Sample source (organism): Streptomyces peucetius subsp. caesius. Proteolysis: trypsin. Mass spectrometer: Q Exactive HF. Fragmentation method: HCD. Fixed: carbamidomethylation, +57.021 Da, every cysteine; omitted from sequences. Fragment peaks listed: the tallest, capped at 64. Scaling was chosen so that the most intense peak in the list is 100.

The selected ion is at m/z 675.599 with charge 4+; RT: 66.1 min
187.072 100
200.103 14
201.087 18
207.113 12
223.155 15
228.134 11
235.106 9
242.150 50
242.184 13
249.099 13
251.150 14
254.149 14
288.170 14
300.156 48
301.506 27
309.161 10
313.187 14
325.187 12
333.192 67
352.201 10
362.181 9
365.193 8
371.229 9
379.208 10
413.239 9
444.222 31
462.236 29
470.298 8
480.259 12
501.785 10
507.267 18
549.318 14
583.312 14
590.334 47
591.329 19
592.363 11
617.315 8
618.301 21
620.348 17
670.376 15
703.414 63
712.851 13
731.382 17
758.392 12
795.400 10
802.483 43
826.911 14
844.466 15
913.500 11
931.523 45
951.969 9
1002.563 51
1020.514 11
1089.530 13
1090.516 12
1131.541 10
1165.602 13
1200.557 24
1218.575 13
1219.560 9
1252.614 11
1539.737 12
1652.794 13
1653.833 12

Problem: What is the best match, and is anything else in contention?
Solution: DALQAAVQHIIDDGSYAEVLKEWK [99%]

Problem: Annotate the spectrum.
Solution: {"y2": 333.19, "y3": 462.24, "y4": 590.33, "y5": 703.41, "y6": 802.48, "y7": 931.52, "y8": 1002.56, "y8²⁺": 501.79, "y9²⁺": 583.31, "y12²⁺": 712.85, "y13": 1539.74, "y14²⁺": 826.91, "b2": 187.07, "b3": 300.16, "y3-H2O": 444.22, "internal QA": 200.10, "internal AE": 201.09, "internal YA-CO": 207.11, "internal HI-CO": 223.16, "internal VQ": 228.13, "internal YA": 235.11, "internal LQ": 242.15, "internal LK": 242.18, "internal HI": 251.15, "internal ALQ": 313.19, "internal VQH": 365.19, "internal LKE": 371.23, "internal QHI": 379.21, "internal AEVL": 413.24, "internal EVLK": 470.30}

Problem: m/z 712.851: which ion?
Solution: The ion observed at m/z 712.851 is y12²⁺. It represents the last 12 residues (DGSYAEVLKEWK), charge 2+.

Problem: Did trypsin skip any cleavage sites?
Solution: 1 found, after K21.

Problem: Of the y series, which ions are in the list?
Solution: y2, y3, y4, y5, y6, y7, y8, y9, y12, y13 and y14.